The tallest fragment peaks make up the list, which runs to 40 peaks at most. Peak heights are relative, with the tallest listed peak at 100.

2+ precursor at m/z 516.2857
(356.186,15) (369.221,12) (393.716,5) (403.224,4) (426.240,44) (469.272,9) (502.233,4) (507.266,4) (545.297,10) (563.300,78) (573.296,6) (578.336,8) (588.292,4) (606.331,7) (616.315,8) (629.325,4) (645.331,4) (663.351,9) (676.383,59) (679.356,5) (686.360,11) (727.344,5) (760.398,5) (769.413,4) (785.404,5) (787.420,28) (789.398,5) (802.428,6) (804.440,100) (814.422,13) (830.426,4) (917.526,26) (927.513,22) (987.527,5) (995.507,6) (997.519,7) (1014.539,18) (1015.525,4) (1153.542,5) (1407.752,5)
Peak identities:
369.221  y3+
426.240  y4+
563.300  y5+
676.383  y6+
804.440  y7+
917.526  y8+
356.186  b3+
469.272  b4+
606.331  b5+
663.351  b6+
760.398  b7+
787.420  y7-NH3+
578.336  a5+
Best candidate: NIQLHGPPR (0.99)
Precursor mass error: -10.0 ppm
Explained intensity: 68%
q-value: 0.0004
Taxon: Homo sapiens
Measured neutral mass: 1030.557 Da

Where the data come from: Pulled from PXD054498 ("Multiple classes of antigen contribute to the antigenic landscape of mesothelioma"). Taxon: Homo sapiens. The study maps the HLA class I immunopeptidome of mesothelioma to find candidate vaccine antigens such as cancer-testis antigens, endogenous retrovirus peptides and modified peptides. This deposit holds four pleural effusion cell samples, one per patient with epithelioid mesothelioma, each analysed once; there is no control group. Experimental condition: material: pleural effusion cells; clinical group: epithelioid malignant pleural mesothelioma; extract: HLA class I peptides (W6/32 immunoprecipitation). Protease digestion: not performed. Measured on Bruker Daltonics timsTOF series.